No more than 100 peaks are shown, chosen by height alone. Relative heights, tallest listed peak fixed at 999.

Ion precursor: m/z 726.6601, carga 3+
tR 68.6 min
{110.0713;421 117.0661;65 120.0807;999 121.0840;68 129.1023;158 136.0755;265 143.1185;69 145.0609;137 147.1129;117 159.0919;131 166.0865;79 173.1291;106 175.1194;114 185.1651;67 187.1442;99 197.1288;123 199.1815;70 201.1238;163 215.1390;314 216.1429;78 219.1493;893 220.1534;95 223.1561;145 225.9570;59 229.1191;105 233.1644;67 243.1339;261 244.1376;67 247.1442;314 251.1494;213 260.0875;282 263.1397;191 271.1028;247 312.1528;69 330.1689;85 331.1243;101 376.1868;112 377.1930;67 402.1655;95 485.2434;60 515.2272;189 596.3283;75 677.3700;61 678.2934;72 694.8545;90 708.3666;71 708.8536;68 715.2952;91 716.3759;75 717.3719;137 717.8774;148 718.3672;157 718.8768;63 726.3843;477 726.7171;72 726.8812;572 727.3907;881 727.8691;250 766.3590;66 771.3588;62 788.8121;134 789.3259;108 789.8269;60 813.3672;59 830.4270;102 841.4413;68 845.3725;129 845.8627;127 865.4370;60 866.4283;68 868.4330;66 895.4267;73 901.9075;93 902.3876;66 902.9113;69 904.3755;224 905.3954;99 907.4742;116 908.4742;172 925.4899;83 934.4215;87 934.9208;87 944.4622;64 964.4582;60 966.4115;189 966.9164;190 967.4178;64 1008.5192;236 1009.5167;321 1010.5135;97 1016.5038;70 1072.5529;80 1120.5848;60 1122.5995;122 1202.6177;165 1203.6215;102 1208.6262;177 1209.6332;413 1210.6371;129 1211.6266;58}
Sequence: FVELLM[Oxidation]WSDHPEYPFHD - firm, 99%
Modified residues: oxidation on M6; Formula: C103H136N22O29S; Bond coverage: 8 of 16; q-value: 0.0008; Residues the ladder does not order: F1-V2, W7-H10, P11-E12, P14-F15, H16-D17
Annotation:
y2: 271.1028
y4: 515.2272
y5: 678.2934
y7: 904.3755
y11²⁺: 715.2952
y12²⁺: 788.8121
y14²⁺: 901.9075
y15²⁺: 966.4115
b2: 247.1442
b3: 376.1868
y6-H2O: 789.3259
y15-CH4SO²⁺: 934.4215
a2: 219.1493
H immonium: 110.0713
F immonium: 120.0807
Y immonium: 136.0755
W immonium: 159.0919
F immonium isotope: 121.0840
a2 isotope: 220.1534
y15-CH4SO²⁺ isotope: 934.9208
y15²⁺ isotope: 966.9164
y15²⁺ 2nd isotope: 967.4178

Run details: This sample is of Scophthalmus maximus origin. Recorded for this sample: material: liver lipid droplets; time: 48 hours post-injection; treatment: PBS injection (control). The proteins were cleaved with trypsin. These are HCD spectra acquired on Q Exactive HF.